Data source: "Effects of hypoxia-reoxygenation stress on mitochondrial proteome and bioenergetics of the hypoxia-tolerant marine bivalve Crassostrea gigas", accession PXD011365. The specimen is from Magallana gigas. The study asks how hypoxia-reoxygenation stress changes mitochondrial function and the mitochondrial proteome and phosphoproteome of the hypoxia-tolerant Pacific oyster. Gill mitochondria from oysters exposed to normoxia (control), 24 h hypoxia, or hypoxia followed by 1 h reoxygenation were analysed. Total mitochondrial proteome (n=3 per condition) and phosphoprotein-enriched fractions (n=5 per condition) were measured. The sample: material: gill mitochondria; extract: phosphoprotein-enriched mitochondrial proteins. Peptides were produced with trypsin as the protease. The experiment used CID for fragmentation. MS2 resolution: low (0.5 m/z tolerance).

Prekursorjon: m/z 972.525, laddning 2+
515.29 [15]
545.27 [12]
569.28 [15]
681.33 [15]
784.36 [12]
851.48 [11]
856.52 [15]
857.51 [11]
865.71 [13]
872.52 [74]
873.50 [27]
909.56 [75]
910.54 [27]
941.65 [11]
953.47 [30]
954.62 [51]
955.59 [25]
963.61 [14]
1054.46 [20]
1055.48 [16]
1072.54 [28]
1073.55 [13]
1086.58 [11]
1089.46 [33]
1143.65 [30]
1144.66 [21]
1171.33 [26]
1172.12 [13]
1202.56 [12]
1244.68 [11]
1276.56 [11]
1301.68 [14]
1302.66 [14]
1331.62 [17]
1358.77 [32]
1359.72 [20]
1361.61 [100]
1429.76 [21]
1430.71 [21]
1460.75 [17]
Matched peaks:
515.29	b5+ or y4+
569.28	b6-NH3+
784.36	b9-NH3+
872.52	y7+
873.50	y7+ isotope
953.47	b11-H2O+
963.61	precursor-H2O++
1054.46	b12-H2O+
1072.54	b12+
1073.55	b12+ isotope
1086.58	y9+
1143.65	y10+
1144.66	y10+ isotope
1244.68	y11+
1301.68	y12+
1302.66	y12+ isotope
1358.77	y13+
1359.72	y13+ isotope
1429.76	y14+ or b15+
Sequence: NVGMIAGGTGITPM(+15.99)LQLVR
Confidence: near certain, 99%
Monoisotopic mass: 1943.0332 Da; Bonds covered: 6 of 18; Stretches of unproven order: N1-A6, I11-T12, P13-R19